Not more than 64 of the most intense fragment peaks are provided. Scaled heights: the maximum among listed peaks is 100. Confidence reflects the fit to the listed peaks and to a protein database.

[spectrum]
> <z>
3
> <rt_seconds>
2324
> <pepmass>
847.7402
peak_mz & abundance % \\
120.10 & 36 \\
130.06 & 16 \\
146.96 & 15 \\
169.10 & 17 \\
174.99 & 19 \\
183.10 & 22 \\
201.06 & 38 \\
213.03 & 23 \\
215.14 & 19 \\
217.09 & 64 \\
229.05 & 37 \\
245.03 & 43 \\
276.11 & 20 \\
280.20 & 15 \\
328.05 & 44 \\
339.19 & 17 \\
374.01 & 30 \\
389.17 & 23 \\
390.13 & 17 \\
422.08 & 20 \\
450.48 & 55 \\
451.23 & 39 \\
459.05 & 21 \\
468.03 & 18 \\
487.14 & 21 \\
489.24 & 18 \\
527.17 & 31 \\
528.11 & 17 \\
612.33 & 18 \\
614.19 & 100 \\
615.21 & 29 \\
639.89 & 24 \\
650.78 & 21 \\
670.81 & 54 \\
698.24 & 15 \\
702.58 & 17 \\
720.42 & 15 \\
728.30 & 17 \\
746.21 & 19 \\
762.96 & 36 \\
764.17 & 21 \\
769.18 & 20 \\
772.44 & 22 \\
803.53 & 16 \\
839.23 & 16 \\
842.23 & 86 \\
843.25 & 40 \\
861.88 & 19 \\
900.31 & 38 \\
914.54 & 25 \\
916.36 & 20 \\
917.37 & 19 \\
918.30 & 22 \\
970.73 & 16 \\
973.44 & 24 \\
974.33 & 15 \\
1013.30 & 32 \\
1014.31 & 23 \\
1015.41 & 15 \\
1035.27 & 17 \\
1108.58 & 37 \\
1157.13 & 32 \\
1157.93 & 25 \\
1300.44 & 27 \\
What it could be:
1. IDPFEIFEHLPDDMPMPQLEK (confident)
Modifications: none
Calculated mass: 2540.1967 Da
Matched intensity: 41%
Protein: Vacuolar protein sorting-associated protein 39 homolog (Vps39, Q9VEA2)
Protein positions: 769-789
Taxon: Drosophila melanogaster
Observed mass: 2540.199 Da
Interpreted peaks: imm(F) at 120.10 | y1-NH3 at 130.06 | y1 at 146.96 | a2 at 201.06 | b2 at 229.05 | y2 at 276.11 | y3 at 389.17 | b10-H2O(2+) at 612.33 | y5 at 614.19 | y5 iso1 at 615.21 | y11(2+) at 650.78 | y12-H2O(2+) or b6-NH3 at 698.24 | y6-NH3 at 728.30 | y7 at 842.23 | y7 iso1 at 843.25 | y16(2+) at 970.73 | y8 at 973.44 | y8 iso1 at 974.33 | b17(2+) at 1013.30 | y17(2+) at 1035.27 | y18(2+) at 1108.58 | y19(2+) at 1157.13 | y11 at 1300.44

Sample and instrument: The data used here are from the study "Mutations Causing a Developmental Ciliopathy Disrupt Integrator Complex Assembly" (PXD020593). The study covers Drosophila melanogaster and Homo sapiens. Sample conditions: strain: S2. The protein sample was treated with trypsin for digestion. Acquired on Orbitrap Fusion. Expect fragment mass errors of up to 0.5 m/z.